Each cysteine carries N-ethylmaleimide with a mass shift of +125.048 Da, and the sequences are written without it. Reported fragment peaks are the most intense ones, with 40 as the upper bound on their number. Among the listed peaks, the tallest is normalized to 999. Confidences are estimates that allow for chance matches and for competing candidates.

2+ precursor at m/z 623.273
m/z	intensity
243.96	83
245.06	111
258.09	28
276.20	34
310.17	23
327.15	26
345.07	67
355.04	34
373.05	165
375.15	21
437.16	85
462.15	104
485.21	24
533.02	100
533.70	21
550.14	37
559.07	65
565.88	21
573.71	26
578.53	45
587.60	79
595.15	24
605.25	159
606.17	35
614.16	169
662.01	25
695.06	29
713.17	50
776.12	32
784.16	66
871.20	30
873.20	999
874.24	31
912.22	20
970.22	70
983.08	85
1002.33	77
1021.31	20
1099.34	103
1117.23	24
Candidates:
1. AGDEPNEAWEK 0.99
Modifications: none
Calculated mass: 1244.5309 Da
Share of listed intensity explained: 76%
Bonds covered: 9 of 10
Order not shown by the fragments: N6-E7
Fragment annotation:
243.96 b_3
258.09 y_2-H2O
345.07 a_4
355.04 b_4-H2O
373.05 b_4
437.16 y_7++
462.15 y_3
533.02 y_4
559.07 y_9++
587.60 y_10++
614.16 precursor-H2O++
695.06 b_7-H2O
713.17 b_7
776.12 y_6
784.16 b_8
873.20 y_7
874.24 y_7 isotope
970.22 b_9
1002.33 y_8
1099.34 b_10
1117.23 y_9

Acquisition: The proteins were cleaved with trypsin. Acquisition: CID on Orbitrap Fusion Lumos. Fragment tolerance: 0.5 m/z.